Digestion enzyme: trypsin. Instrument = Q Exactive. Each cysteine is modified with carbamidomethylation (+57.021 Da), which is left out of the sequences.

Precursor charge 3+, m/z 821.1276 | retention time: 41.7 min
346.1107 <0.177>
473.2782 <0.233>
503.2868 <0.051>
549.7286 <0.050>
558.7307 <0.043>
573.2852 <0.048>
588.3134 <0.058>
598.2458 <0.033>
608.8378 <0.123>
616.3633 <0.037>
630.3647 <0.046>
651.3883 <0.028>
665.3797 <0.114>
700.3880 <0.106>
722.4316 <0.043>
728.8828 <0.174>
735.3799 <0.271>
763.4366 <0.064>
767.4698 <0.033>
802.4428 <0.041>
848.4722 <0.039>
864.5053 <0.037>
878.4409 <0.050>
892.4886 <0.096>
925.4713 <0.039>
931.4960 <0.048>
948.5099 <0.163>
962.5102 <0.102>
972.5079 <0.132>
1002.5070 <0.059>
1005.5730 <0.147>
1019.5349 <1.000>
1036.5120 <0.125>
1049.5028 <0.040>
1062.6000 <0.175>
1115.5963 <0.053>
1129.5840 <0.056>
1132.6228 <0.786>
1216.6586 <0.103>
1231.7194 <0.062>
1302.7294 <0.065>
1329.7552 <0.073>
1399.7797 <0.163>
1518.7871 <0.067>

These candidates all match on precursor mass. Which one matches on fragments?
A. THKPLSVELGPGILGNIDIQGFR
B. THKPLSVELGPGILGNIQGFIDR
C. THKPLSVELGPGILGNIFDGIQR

THKPLSVELGPGILGNIFDGIQR, candidate C. Looking at matched b and y ions, we get 17 for A, 17 for B and 19 for C.

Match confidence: near certain
Marked peaks:
  473.2782 y4
  503.2868 b9^2
  588.3134 y5
  608.8378 b12^2
  665.3797 b13^2
  700.3880 y13^2
  735.3799 y6
  763.4366 b7
  848.4722 y7
  892.4886 b8
  962.5102 y8
  1002.5070 y9-17
  1005.5730 b9
  1019.5349 y9
  1062.6000 b10
  1115.5963 y10-17
  1132.6228 y10
  1216.6586 b12
  1302.7294 y12
  1329.7552 b13
  1399.7797 y13